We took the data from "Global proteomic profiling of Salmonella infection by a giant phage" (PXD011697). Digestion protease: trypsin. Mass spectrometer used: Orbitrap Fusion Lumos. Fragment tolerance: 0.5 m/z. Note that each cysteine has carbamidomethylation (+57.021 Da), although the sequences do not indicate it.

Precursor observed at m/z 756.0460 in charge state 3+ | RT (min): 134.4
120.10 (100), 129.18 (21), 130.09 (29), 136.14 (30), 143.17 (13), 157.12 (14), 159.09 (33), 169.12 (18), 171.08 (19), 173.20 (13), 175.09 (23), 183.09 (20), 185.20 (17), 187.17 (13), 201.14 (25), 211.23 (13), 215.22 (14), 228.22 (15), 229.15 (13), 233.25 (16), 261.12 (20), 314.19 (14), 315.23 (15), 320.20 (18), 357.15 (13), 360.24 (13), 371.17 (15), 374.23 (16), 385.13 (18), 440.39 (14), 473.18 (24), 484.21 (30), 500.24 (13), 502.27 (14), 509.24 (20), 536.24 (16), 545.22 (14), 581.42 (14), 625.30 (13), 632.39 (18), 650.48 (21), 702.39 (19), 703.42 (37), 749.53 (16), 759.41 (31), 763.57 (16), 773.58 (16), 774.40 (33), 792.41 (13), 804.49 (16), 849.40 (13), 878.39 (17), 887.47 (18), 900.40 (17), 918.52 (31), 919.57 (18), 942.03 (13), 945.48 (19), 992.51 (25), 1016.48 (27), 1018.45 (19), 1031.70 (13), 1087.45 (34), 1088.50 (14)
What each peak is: {"175.09": "y1", "536.24": "y4", "650.48": "y5", "763.57": "y6", "878.39": "y7", "992.51": "y8", "201.14": "b2", "157.12": "y1-18", "371.17": "y3-18", "183.09": "b2-18", "173.20": "a2", "320.20": "a3", "502.27": "b10(2+) or b5-18", "632.39": "y11(2+) or y5-18", "120.10": "imm(F)"}
Candidates:
  VTFATPDGDVTAVNDLNFTLR, probability 0.90
  HYTVEEWAAFINTASADVLK via the M+1 peak, probability 0.05
Molecular formula: C100H156N26O34 | Monoisotopic mass: 2265.1277 Da | Precursor error: -5.1 ppm | Share of listed intensity explained: 28% | Bonds covered: 7 of 20 | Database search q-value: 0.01